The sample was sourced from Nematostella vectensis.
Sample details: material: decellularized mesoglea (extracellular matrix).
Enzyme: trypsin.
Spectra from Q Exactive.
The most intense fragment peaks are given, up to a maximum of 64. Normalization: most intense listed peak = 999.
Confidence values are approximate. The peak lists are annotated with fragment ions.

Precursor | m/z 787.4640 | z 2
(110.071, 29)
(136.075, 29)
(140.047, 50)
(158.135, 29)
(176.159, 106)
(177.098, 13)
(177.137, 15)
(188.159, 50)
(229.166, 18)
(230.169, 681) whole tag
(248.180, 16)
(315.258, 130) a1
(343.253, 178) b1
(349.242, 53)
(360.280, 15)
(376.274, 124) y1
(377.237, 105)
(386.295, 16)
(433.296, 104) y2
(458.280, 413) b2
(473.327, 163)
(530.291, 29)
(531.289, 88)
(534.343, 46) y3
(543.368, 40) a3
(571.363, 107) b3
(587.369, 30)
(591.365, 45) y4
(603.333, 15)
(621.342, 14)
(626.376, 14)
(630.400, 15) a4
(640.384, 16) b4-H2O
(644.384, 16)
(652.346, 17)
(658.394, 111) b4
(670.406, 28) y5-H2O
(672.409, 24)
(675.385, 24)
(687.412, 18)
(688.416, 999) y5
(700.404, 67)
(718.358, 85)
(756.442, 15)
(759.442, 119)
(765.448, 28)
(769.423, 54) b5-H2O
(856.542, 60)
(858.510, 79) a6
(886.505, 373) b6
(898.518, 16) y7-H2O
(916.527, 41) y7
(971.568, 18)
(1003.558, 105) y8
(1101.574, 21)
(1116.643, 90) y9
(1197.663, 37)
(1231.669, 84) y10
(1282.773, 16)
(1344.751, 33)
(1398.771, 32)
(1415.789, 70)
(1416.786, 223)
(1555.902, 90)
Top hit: [+229.1629]-IDLSEVPGTGK[+229.1629], 99%
Modified residues: a TMT 6/10/11-plex tag on the N-terminus and a TMT 6/10/11-plex tag on K11; Chemical formula: C64[13C]8H122N14[15N]2O22; Matched intensity: 67%; Bond coverage: 9 of 10; Source protein: Dihydrolipoamide acetyltransferase component of pyruvate dehydrogenase complex (NEMVEDRAFT_v1g90374, A7RQN7); Residues: 119-129; Organism: Nematostella vectensis; Observed mass: 1572.913 Da; Residues whose order the peaks leave open: E5-V6